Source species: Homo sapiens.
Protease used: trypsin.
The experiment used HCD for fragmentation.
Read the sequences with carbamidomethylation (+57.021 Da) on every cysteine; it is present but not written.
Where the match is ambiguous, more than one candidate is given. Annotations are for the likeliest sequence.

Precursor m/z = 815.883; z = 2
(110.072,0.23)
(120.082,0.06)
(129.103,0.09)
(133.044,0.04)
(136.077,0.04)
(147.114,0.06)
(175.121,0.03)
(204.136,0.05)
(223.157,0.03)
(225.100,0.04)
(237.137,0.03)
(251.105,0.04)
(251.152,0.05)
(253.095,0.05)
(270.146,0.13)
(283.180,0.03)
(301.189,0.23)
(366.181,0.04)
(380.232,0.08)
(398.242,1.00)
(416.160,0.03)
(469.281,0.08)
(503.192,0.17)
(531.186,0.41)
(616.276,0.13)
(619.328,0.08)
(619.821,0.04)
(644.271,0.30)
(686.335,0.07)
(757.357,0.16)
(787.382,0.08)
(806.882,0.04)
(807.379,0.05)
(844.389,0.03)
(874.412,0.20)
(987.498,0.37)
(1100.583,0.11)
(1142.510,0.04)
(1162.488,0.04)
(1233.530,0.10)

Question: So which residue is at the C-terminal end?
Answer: K (lysine).

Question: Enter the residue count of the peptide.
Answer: 15 amino acid residues.

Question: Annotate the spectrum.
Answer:
* 147.11 = y1 +K
* 204.14 = y2 +G
* 301.19 = y3 +P
* 398.24 = y4 +P
* 469.28 = y5 +A
* 686.34 = y7 +GC
* 787.38 = y8 +T
* 874.41 = y9 +S
* 987.50 = y10 +L
* 1100.58 = y11 +I
* 619.33 = y12²⁺ +H
* 531.19 = b4
* 644.27 = b5 +I
* 757.36 = b6 +L
* 844.39 = b7 +S
* 1162.49 = b10 +TGC
* 1233.53 = b11 +A
* 129.10 = y1-H2O
* 283.18 = y3-H2O
* 380.23 = y4-H2O
* 251.11 = a2
* 503.19 = a4
* 616.28 = a5
* 806.88 = precursor-H2O²⁺
* 807.38 = precursor-NH3²⁺
* 223.16 = internal HI-CO
* 225.10 = internal DH-CO
* 251.15 = internal HI
* 253.10 = internal DH
* 366.18 = internal DHI
* 416.16 = internal YDH
* 110.07 = imm(H)
* 133.04 = imm(C(cam))
* 136.08 = imm(Y)

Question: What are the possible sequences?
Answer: N[Deamidated]YDHILSTGCAPPGK
Confidence: 99%
Alternative assignments: none in contention

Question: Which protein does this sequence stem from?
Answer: Glycine N-methyltransferase (GNMT, Q14749), residues 179 to 193.

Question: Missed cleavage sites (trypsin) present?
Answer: The peptide contains none.

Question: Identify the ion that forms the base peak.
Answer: m/z 398.242 is due to y4, that is, the last 4 residues (PPGK), charge 1+.

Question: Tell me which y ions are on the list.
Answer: y1, y2, y3, y4, y5, y7, y8, y9, y10, y11 and y12.